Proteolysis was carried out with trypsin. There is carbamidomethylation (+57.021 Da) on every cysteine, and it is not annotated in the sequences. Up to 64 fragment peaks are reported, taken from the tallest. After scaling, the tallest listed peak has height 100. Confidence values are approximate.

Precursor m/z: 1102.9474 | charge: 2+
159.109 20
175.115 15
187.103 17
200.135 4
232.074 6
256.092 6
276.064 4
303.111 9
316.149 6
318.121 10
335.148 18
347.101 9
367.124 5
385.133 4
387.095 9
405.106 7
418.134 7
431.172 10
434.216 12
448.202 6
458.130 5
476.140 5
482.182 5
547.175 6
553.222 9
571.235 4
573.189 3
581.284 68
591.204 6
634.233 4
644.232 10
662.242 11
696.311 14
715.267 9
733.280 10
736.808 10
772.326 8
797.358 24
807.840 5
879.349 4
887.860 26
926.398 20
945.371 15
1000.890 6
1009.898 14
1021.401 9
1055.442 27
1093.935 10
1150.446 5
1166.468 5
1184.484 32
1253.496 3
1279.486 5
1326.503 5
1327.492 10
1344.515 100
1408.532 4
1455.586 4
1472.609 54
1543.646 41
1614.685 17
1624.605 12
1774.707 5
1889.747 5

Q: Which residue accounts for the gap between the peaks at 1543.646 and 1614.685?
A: For a gap of 71.039, the match is alanine (A), with residue mass 71.037.

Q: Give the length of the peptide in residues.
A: It has 18 residues.

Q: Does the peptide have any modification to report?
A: No modifications to list.

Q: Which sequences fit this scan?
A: SVEDCAAKCEEETDFVCR
Certainty: 0.99

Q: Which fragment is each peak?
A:
1344.515 → y10
581.284 → y4
1472.609 → y11
1543.646 → y12
1184.484 → y9
1055.442 → y8
887.860 → y14²⁺
797.358 → y6
926.398 → y7
335.148 → y2
1614.685 → y13
945.371 → y15²⁺
696.311 → y5
1009.898 → y16²⁺
434.216 → y3
1624.605 → b14
662.242 → b6
431.172 → b4
318.121 → y2-NH3
733.280 → b7
1327.492 → y10-NH3
1093.935 → prec-H2O²⁺
644.232 → b6-H2O
736.808 → y11²⁺
715.267 → b7-H2O
303.111 → int. CAA
387.095 → int. EDC-H2O
1021.401 → b9
347.101 → int. DCA
772.326 → y12²⁺
405.106 → int. EDC
418.134 → int. DCAA
591.204 → b5
316.149 → b3
1000.890 → y16-H2O²⁺
232.074 → int. CA
1150.446 → b10
1166.468 → y9-H2O
1279.486 → b11
1774.707 → y14
1326.503 → y10-H2O
1889.747 → y15
807.840 → y13²⁺
476.140 → int. EDCA
879.349 → y14-NH3²⁺
1408.532 → b12
276.064 → int. DC
1455.586 → y11-NH3
573.189 → b5-H2O